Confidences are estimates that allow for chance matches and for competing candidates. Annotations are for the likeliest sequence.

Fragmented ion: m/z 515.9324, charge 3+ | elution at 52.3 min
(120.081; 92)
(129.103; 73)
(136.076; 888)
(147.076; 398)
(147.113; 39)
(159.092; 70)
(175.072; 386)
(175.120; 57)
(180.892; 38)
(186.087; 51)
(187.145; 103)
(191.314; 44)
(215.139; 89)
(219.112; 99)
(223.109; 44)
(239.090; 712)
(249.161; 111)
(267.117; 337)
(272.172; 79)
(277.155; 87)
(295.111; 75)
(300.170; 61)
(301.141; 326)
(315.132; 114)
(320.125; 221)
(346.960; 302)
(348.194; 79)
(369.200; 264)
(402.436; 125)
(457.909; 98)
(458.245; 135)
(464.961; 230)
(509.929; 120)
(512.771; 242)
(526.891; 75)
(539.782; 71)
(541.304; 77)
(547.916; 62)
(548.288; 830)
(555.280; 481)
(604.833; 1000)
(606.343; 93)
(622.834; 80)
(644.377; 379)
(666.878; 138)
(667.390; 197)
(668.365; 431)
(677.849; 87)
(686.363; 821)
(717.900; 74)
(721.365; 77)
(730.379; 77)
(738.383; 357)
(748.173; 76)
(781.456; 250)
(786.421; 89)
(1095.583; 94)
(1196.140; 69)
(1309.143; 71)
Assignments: 136.076: Imm-Y, 147.076: a2, 159.092: Imm-W, 175.072: b2, 175.120: y1, 186.087: int(AN), 249.161: int(YL-CO), 277.155: int(YL), 300.170: int(LW), 315.132: int(ANE), 320.125: b3-H2O, 348.194: int(YLA), 369.200: y3, 457.909: y11 3+, 458.245: y11 3+ 13C, 509.929: precursor-H2O 3+, 512.771: y8 2+, 539.782: y9-NH3 2+, 548.288: y9 2+, 555.280: y4, 604.833: y10 2+, 668.365: y5, 677.849: y11-NH3 2+, 686.363: y11 2+, 721.365: y12-NH3 2+, 781.456: y6, 1095.583: y9
Match: SSYLANEILWGHR
Est. probability: 99%
Molecular formula: C70H104N20O20 | Precursor error: +1.2 ppm | Explained intensity: 61% | Bond coverage: 9 of 12 | Stretches of unproven order: N6-E7, G11-H12

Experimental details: The sample was obtained from Homo sapiens. enzyme=trypsin. Fragmentation mode: HCD.